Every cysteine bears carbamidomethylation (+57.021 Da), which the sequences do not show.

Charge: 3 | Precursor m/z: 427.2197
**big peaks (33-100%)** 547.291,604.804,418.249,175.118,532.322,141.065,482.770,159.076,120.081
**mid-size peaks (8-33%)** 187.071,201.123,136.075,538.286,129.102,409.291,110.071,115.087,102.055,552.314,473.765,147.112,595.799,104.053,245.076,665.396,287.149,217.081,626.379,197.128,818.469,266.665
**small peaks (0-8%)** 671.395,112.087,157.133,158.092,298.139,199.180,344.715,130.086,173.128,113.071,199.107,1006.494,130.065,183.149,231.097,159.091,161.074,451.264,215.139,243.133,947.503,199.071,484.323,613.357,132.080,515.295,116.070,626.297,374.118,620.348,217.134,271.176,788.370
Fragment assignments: 175.12: y1; 532.32: y4; 266.67: y4 2+; 344.72: y5 2+; 418.25: y6 2+; 482.77: y7 2+; 547.29: y8 2+; 604.80: y9 2+; 187.07: b2; 158.09: y1-NH3; 271.18: y2-NH3; 515.30: y4-NH3; 671.40: y5-NH3; 818.47: y6-NH3; 947.50: y7-NH3; 473.77: y7-H2O 2+; 538.29: y8-H2O 2+; 595.80: y9-H2O 2+; 159.08: a2; 217.08: int(DE-CO); 245.08: int(DE); 374.12: int(DEE); 102.06: imm(E); 112.09: imm(R-NH3); 120.08: imm(F)
Likeliest peptide: ADEEFRPFIR (confidence 99%)
Modifications: none
Precursor error: +1.2 ppm
Intensity explained: 62%
Backbone bonds with an ion: 7 of 9
Source protein: Protein RER1 (LOC116302658, A0A6P8IM43)
Location: 104-113

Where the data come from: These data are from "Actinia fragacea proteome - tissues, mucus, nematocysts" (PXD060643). Species of origin: Actinia fragacea. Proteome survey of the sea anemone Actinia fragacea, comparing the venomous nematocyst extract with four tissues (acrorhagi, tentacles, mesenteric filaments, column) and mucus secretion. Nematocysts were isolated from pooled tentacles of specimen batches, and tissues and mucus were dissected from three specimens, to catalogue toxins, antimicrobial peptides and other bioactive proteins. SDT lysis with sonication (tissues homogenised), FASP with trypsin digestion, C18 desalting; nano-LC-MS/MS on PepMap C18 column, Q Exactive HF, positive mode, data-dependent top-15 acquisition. Experimental condition: material: nematocysts; extract: SDT buffer protein extract, trypsin digest. Digestion protease: trypsin. Note that the instrument was Q Exactive HF.